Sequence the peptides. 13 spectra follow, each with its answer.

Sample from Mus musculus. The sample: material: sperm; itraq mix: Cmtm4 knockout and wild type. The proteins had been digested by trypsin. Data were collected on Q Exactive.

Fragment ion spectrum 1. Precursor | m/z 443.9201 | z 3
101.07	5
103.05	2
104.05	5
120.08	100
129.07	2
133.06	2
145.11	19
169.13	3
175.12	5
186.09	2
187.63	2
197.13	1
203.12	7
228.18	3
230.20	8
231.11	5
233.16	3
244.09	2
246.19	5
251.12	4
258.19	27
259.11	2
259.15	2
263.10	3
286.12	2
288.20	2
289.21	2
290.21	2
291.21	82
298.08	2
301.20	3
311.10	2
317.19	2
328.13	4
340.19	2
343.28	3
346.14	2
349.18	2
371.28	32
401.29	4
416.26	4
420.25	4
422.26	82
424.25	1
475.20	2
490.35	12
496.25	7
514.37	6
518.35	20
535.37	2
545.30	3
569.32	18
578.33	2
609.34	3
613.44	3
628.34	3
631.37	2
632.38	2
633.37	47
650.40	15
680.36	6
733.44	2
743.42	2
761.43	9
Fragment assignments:
  291.21 y1 +K(itraq4)
  422.26 y2 +M
  569.32 y3 +F
  258.19 b1 +(itraq4)-L
  371.28 b2 +L
  518.35 b3 +F
  633.37 b4 +D
  761.43 b5 +Q
  203.12 y2-NH3 2+
  680.36 y4-NH3
  743.42 b5-H2O
  230.20 a1
  343.28 a2
  490.35 a3
  733.44 a5
  244.09 internal DQ
  263.10 internal FD
  101.07 immonium Q
  104.05 immonium M
  120.08 immonium F
  145.11 whole tag
First choice: (itraq4)-LLFDQFMK(itraq4) (99%)
Share of listed intensity explained: 79%; Bonds covered: 7 of 7; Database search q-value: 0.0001; Stretches of unproven order: none

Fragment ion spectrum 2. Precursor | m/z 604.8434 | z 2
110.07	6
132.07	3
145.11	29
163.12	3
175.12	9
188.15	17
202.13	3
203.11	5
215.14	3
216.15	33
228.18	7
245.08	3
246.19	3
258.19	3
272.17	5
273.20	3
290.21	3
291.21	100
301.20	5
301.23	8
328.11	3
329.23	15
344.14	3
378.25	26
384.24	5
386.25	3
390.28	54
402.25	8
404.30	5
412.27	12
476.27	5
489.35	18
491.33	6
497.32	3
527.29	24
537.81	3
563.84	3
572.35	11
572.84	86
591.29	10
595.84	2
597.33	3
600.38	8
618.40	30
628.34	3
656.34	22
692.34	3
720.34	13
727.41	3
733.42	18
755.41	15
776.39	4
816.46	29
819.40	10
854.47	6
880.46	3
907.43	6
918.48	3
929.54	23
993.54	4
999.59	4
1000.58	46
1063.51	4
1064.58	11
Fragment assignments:
  291.21 y1 +K(itraq4)
  390.28 y2 +V
  489.35 y3 +V
  618.40 y4 +E
  733.42 y5 +D
  880.46 y6 +M(ox)
  993.54 y7 +L
  216.15 b1 +(itraq4)-A
  329.23 b2 +L
  476.27 b3 +M(ox)
  591.29 b4 +D
  720.34 b5 +E
  819.40 b6 +V
  918.48 b7 +V
  273.20 y1-H2O
  600.38 y4-H2O
  816.46 y6-CH4SO
  929.54 y7-CH4SO
  412.27 b3-CH4SO
  527.29 b4-CH4SO
  656.34 b5-CH4SO
  755.41 b6-CH4SO
  854.47 b7-CH4SO
  188.15 a1
  301.23 a2
  692.34 a5
  572.84 p-CH4SO 2+
  595.84 p-H2O 2+
  245.08 internal DE
  344.14 internal DEV
  145.11 whole tag
First choice: (itraq4)-ALM(ox)DEVVK(itraq4) (99%)
Share of listed intensity explained: 74%; Bonds covered: 7 of 7; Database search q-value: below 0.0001; Stretches of unproven order: none

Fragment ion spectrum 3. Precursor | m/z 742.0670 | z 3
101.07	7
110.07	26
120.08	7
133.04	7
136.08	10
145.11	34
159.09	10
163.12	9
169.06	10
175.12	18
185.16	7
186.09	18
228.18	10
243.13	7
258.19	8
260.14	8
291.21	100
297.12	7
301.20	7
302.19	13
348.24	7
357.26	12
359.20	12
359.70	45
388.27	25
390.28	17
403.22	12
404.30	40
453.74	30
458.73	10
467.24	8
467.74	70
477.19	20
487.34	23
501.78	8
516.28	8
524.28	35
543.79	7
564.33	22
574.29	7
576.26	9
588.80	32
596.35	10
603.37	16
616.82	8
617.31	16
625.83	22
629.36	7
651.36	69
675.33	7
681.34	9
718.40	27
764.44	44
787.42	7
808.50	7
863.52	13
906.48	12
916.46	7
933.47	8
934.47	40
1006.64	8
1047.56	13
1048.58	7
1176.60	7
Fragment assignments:
  291.21 y1 +K(itraq4)
  404.30 y2 +L
  564.33 y3 +C(cam)
  651.36 y4 +S
  764.44 y5 +I
  863.52 y6 +V
  603.37 b3 +(itraq4)-AK(itraq4)D
  302.19 b3 2+
  718.40 b4 +D
  359.70 b4 2+
  403.22 b5 2+ +S
  934.47 b6 +E
  467.74 b6 2+
  1047.56 b7 +L
  524.28 b7 2+
  1176.60 b8 +E
  588.80 b8 2+
  617.31 b9 2+ +G
  681.34 b10 2+ +Q
  787.42 b12 2+ +VI
  916.46 b6-H2O
  458.73 b6-H2O 2+
  906.48 a6
  186.09 internal GQ
  243.13 internal EL
  101.07 immonium Q
  133.04 immonium C(cam)
  145.11 whole tag
First choice: (itraq4)-AK(itraq4)DDSELEGQVISC(cam)LK(itraq4) (99%)
Share of listed intensity explained: 64%; Bonds covered: 13 of 15; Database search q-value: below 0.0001; Stretches of unproven order: A1-D3

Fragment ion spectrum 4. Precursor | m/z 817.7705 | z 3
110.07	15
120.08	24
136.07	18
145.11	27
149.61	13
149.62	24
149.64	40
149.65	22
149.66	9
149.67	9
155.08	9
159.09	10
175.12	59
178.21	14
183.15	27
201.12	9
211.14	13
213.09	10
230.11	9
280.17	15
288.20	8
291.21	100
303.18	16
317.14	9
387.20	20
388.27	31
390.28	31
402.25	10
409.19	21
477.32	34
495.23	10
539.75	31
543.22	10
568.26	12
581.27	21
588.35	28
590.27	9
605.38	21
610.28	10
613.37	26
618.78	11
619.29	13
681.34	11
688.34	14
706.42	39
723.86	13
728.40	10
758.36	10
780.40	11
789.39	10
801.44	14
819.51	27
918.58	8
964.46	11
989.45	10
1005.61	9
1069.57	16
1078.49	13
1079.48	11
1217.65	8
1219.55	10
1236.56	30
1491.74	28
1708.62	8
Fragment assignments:
  291.21 y1 +K(itraq4)
  390.28 y2 +V
  477.32 y3 +S
  605.38 y4 +Q
  706.42 y5 +T
  819.51 y6 +L
  918.58 y7 +V
  1005.61 y8 +S
  688.34 b4
  409.19 b5 2+ +E
  964.46 b6 +F
  1078.49 b7 +N
  539.75 b7 2+
  590.27 b8 2+ +T
  1236.56 b9 +G
  618.78 b9 2+
  723.86 b11 2+ +PL
  588.35 y4-NH3
  581.27 b8-H2O 2+
  1219.55 b9-NH3
  610.28 b9-NH3 2+
  758.36 b12-H2O 2+
  155.08 internal GP
  183.15 internal PL-CO
  201.12 internal LS
  211.14 internal PL
  230.11 internal TQ
  317.14 internal TQS
  120.08 immonium F
  145.11 whole tag
  619.29 b9 2+ iso1
First choice: (itraq4)-REEEEFNTGPLSVLTQSVK(itraq4) (99%)
Share of listed intensity explained: 54%; Bonds covered: 14 of 18; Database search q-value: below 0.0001; Stretches of unproven order: R1-E4, P10-L11

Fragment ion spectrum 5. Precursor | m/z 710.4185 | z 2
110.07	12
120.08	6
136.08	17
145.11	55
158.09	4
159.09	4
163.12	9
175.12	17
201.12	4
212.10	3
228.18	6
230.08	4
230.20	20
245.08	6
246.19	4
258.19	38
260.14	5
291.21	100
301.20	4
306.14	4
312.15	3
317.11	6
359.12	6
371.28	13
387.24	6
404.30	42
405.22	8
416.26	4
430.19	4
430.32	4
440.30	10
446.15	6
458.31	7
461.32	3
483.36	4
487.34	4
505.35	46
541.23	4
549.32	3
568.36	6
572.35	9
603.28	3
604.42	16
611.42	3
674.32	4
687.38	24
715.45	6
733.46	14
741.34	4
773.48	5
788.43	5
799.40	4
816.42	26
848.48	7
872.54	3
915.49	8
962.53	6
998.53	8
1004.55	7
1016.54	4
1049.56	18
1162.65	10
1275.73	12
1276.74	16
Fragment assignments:
  291.21 y1 +K(itraq4)
  404.30 y2 +I
  505.35 y3 +T
  604.42 y4 +V
  733.46 y5 +E
  848.48 y6 +D
  962.53 y7 +N
  1049.56 y8 +S
  1162.65 y9 +L
  258.19 b1 +(itraq4)-L
  371.28 b2 +L
  458.31 b3 +S
  572.35 b4 +N
  687.38 b5 +D
  816.42 b6 +E
  915.49 b7 +V
  1016.54 b8 +T
  487.34 y3-H2O
  715.45 y5-H2O
  440.30 b3-H2O
  799.40 b6-NH3
  998.53 b8-H2O
  230.20 a1
  430.32 a3
  788.43 a6
  201.12 internal LS
  230.08 internal ND
  245.08 internal DE
  317.11 internal SND
  359.12 internal NDE
  430.19 internal LSND
  446.15 internal SNDE
  145.11 whole tag
First choice: (itraq4)-LLSNDEVTIK(itraq4) (99%)
Share of listed intensity explained: 74%; Bonds covered: 9 of 9; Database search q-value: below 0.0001; Stretches of unproven order: none

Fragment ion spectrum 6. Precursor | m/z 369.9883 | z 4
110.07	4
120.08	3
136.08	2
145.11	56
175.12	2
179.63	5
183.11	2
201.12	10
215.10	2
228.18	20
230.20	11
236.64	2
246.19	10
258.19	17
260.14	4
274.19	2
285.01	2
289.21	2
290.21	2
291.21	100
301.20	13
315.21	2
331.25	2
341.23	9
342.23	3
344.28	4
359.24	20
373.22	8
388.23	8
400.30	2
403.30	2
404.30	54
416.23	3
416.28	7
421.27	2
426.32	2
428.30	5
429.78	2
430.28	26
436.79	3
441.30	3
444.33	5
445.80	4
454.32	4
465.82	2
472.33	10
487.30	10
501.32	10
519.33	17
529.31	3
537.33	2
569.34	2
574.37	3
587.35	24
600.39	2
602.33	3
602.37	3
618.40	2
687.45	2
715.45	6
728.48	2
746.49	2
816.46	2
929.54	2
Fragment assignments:
  291.21 y1 +K(itraq4)
  404.30 y2 +L
  519.33 y3 +D
  618.40 y4 +V
  445.80 y5 2+ +K(itraq4)
  258.19 b1 +(itraq4)-L
  359.24 b2 +T
  472.33 b3 +L
  587.35 b4 +D
  430.28 b5 2+ +K(itraq4)
  537.33 b7 2+ +VD
  274.19 y1-NH3
  501.32 y3-H2O
  600.39 y4-H2O
  436.79 y5-H2O 2+
  341.23 b2-H2O
  454.32 b3-H2O
  569.34 b4-H2O
  421.27 b5-H2O 2+
  230.20 a1
  331.25 a2
  444.33 a3
  215.10 internal VD
  388.23 internal DK(itraq4)
  487.30 internal DK(itraq4)V
  602.33 internal DK(itraq4)VD
  602.37 internal TLDK(itraq4)
  145.11 whole tag
First choice: (itraq4)-LTLDK(itraq4)VDLK(itraq4) (99%)
Share of listed intensity explained: 73%; Bonds covered: 8 of 8; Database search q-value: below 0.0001; Stretches of unproven order: none

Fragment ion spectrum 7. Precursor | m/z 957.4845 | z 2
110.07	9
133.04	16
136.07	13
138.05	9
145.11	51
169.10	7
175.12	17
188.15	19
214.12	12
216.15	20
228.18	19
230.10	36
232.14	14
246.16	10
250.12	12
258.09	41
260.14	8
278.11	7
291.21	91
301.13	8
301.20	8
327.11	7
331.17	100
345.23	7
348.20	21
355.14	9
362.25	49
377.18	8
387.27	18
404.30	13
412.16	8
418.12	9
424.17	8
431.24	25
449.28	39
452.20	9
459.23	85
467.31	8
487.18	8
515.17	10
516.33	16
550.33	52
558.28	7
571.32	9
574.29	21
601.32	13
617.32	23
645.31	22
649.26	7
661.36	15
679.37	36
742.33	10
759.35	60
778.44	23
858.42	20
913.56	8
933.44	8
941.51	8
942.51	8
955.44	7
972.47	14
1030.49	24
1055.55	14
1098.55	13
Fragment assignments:
  291.21 y1 +K(itraq4)
  362.25 y2 +A
  449.28 y3 +S
  550.33 y4 +T
  679.37 y5 +E
  778.44 y6 +V
  941.51 y7 +Y
  1055.55 y8 +N
  216.15 b1 +(itraq4)-A
  331.17 b2 +D
  459.23 b3 +Q
  645.31 b4 +W
  759.35 b5 +N
  858.42 b6 +V
  972.47 b7 +N
  345.23 y2-NH3
  661.36 y5-H2O
  742.33 b5-NH3
  955.44 b7-NH3
  188.15 a1
  431.24 a3
  617.32 a4
  214.12 internal NV
  250.12 internal NY-CO
  278.11 internal NY
  301.13 internal WN
  377.18 internal VNY
  136.07 immonium Y
  145.11 whole tag
  942.51 y7 iso1
First choice: (itraq4)-ADQWNVNYVETSAK(itraq4) isolated at M+1 (90%)
Share of listed intensity explained: 66%; Bonds covered: 13 of 13; Stretches of unproven order: none

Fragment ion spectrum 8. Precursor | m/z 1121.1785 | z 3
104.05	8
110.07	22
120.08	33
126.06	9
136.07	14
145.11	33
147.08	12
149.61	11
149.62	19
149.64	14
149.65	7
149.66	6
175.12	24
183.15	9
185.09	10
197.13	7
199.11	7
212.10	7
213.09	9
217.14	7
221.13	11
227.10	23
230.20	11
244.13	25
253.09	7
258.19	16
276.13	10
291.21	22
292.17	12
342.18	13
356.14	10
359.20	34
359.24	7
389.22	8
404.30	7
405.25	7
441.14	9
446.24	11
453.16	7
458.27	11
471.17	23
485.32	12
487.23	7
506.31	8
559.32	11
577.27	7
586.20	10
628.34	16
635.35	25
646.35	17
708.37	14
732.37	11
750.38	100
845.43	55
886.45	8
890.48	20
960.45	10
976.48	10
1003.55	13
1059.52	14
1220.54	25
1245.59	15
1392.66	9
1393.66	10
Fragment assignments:
  175.12 y1 +R
  359.20 y3 +PS
  458.27 y4 +V
  708.37 y6 +SY
  845.43 y7 +H
  960.45 y8 +D
  1059.52 y9 +V
  1245.59 y11 +AD
  1392.66 y12 +F
  258.19 b1 +(itraq4)-I
  359.24 b2 +T
  506.31 b3 +F
  635.35 b4 +E
  750.38 b5 +D
  976.48 b7 +PE
  1220.54 b9 +ED
  342.18 y3-NH3
  221.13 y4-NH3 2+
  732.37 b5-H2O
  230.20 a1
  185.09 internal PS
  197.13 internal VP
  199.11 internal PE-CO
  213.09 internal DP
  227.10 internal PE
  253.09 internal DH
  276.13 internal FQ
  356.14 internal PEE
  471.17 internal EDPE
  487.23 internal HSYV
  104.05 immonium M
  110.07 immonium H
  120.08 immonium F
  136.07 immonium Y
  145.11 whole tag
  1393.66 y12 iso1
First choice: (itraq4)-ITFEDPEEDMIETFQFADVDHSYVPSR (99%)
Share of listed intensity explained: 67%; Bonds covered: 16 of 26; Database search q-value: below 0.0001; Stretches of unproven order: P6-E7, E8-D9, M10-Q15, A17-D18, S22-Y23, P25-S26

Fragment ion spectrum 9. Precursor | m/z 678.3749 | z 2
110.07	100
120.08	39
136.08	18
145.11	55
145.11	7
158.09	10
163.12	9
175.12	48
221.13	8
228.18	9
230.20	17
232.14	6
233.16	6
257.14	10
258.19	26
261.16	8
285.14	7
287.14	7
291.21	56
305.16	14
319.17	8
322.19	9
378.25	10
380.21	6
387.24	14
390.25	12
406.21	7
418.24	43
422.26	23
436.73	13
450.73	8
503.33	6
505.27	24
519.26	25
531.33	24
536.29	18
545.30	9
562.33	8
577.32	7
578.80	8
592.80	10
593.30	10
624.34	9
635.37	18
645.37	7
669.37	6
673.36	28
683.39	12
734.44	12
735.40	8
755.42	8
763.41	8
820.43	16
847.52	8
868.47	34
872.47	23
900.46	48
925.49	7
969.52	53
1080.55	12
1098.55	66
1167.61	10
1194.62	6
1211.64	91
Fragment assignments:
  175.12 y1 +R
  322.19 y2 +F
  683.39 y5 +FLT
  868.47 y7 +GQ
  969.52 y8 +T
  1098.55 y9 +E
  258.19 b1 +(itraq4)-L
  387.24 b2 +E
  545.30 b4 +TG
  673.36 b5 +Q
  820.43 b6 +F
  158.09 y1-NH3
  305.16 y2-NH3
  406.21 y3-NH3
  1080.55 y9-H2O
  230.20 a1
  645.37 a5
  669.37 p-H2O 2+
  287.14 internal TGQ
  120.08 immonium F
  145.11 whole tag
First choice: (itraq4)-LETGQFLTFR (99%)
Share of listed intensity explained: 39%; Bonds covered: 8 of 9; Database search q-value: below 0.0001; Stretches of unproven order: L7-T8

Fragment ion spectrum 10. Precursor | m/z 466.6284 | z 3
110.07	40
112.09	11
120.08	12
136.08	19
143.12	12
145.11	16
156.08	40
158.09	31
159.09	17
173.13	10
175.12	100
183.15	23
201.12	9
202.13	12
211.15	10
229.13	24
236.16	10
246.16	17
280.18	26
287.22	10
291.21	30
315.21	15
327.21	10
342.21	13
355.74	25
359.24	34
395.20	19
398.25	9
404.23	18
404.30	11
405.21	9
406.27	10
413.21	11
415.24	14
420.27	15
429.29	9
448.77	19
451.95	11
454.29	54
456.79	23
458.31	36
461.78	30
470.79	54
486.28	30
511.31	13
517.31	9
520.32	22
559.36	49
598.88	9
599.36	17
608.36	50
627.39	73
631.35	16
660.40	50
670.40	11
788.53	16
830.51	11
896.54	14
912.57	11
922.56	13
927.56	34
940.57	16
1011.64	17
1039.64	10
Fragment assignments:
  175.12 y1 +R
  246.16 y2 +A
  359.24 y3 +L
  458.31 y4 +V
  559.36 y5 +T
  660.40 y6 +T
  830.51 y8 +GL
  927.56 y9 +P
  598.88 y11 2+ +IR
  202.13 b1 +(itraq4)-G
  315.21 b2 +I
  236.16 b3 2+ +R
  420.27 b7 2+
  940.57 b8 +T
  470.79 b8 2+
  1039.64 b9 +V
  520.32 b9 2+
  158.09 y1-NH3
  229.13 y2-NH3
  342.21 y3-NH3
  454.29 b3-NH3
  608.36 b5-NH3
  922.56 b8-H2O
  461.78 b8-H2O 2+
  511.31 b9-H2O 2+
  287.22 a2
  912.57 a8
  1011.64 a9
  173.13 internal TV-CO
  201.12 internal TV
  112.09 immonium R-NH3
  145.11 whole tag
First choice: (itraq4)-GIRPGLTTVLAR (99%)
Share of listed intensity explained: 57%; Bonds covered: 10 of 11; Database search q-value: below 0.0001; Stretches of unproven order: G5-L6

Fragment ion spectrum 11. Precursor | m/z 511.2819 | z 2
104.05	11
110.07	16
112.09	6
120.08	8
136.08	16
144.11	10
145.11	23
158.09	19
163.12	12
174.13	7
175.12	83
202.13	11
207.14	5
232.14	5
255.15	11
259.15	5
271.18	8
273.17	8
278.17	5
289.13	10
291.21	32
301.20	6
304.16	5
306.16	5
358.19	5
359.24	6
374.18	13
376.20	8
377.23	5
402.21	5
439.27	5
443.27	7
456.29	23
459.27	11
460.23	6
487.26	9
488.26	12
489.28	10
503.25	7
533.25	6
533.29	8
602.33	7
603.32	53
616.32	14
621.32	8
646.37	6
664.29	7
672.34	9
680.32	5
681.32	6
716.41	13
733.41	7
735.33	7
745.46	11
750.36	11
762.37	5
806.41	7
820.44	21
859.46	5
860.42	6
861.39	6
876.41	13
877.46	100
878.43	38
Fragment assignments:
  175.12 y1 +R
  306.16 y2 +M
  533.29 y4 +NI
  646.37 y5 +L
  733.41 y6 +S
  820.44 y7 +S
  202.13 b1 +(itraq4)-G
  376.20 b3 +SS
  489.28 b4 +L
  603.32 b5 +N
  716.41 b6 +I
  158.09 y1-NH3
  289.13 y2-NH3
  402.21 y3-NH3
  358.19 b3-H2O
  174.13 a1
  104.05 immonium M
  112.09 immonium R-NH3
  145.11 whole tag
First choice: (itraq4)-GSSLNIMR (99%)
Share of listed intensity explained: 37%; Bonds covered: 7 of 7; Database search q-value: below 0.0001; Stretches of unproven order: none

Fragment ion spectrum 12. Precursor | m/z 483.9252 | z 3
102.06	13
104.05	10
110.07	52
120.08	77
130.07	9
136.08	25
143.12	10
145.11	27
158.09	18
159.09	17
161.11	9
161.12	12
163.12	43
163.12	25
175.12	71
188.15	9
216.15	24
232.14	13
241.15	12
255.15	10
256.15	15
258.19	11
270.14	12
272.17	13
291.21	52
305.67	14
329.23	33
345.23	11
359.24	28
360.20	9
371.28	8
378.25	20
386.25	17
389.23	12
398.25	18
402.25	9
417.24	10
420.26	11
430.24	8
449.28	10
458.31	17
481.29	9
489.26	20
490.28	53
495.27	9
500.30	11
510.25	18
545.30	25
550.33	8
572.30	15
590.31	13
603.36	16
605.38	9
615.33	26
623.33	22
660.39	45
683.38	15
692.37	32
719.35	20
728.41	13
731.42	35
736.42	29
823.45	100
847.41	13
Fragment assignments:
  175.12 y1 +R
  359.24 y3 +AL
  490.28 y4 +M
  603.36 y5 +L
  660.39 y6 +G
  731.42 y7 +A
  216.15 b1 +(itraq4)-A
  329.23 b2 +I
  489.26 b3 +C(cam)
  590.31 b4 +T
  719.35 b5 +E
  847.41 b7 +AG
  158.09 y1-NH3
  572.30 b4-H2O
  188.15 a1
  102.06 immonium E
  104.05 immonium M
  145.11 whole tag
First choice: (itraq4)-AIC(cam)TEAGLMALR (99%)
Share of listed intensity explained: 34%; Bonds covered: 10 of 11; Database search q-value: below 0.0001; Stretches of unproven order: A10-L11

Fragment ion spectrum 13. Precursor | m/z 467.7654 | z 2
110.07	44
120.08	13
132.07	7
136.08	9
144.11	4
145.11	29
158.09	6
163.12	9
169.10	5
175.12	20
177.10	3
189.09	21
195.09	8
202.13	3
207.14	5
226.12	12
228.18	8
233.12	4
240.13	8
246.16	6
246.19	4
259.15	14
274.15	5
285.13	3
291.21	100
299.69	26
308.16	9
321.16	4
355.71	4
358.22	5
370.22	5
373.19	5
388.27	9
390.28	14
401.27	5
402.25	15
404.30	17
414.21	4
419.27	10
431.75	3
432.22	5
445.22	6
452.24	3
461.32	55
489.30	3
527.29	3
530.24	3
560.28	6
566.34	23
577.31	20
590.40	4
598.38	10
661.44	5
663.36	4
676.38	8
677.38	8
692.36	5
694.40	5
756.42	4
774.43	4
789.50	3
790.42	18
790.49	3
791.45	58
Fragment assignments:
  175.12 y1 +R
  577.31 y5
  676.38 y6 +V
  259.15 b1 +(itraq4)-N
  358.22 b2 +V
  158.09 y1-NH3
  321.16 y2-NH3
  560.28 y5-NH3
  136.08 immonium Y
  145.11 whole tag
First choice: (itraq4)-NVPAAYR (90%)
Share of listed intensity explained: 16%; Bonds covered: 3 of 6; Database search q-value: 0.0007; Stretches of unproven order: P3-Y6